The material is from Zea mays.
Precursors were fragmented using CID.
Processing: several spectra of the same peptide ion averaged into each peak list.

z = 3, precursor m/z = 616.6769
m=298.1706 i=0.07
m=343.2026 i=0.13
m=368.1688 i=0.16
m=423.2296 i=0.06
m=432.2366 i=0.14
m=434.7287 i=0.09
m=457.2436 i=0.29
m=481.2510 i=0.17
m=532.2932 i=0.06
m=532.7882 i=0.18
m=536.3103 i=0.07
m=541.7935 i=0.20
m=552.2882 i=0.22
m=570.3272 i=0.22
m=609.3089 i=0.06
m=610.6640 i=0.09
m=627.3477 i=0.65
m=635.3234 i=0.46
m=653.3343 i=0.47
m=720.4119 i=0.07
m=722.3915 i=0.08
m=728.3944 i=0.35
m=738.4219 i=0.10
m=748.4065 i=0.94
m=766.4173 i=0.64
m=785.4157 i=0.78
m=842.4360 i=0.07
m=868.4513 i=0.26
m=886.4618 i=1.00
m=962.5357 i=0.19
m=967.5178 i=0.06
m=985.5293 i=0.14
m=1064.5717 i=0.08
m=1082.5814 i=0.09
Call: MVHLATIPVTGTGINPAR, firm
Intensity explained: 96%
Bonds covered: 13 of 17
Order taken from the database: M1-H3, P16-R18
Interpreted peaks:
ion	m/z
y9	886.4618
b7-H2O	748.4065
y8	785.4157
y6	627.3477
b7	766.4173
b6	653.3343
b6-H2O	635.3234
y7	728.3944
y4	457.2436
y9-H2O	868.4513
y5	570.3272
b5	552.2882
y11++	541.7935
b9	962.5357
y11-H2O++	532.7882
b4	481.2510
b3	368.1688
y10	985.5293
b8++	432.2366
y3	343.2026
a7	738.4219
y11	1082.5814
precursor-H2O+++	610.6640
y9-H2O++	434.7287
y11-H2O	1064.5717
internal PVT	298.1706
y10-H2O	967.5178
b8-H2O++	423.2296
b10++	532.2932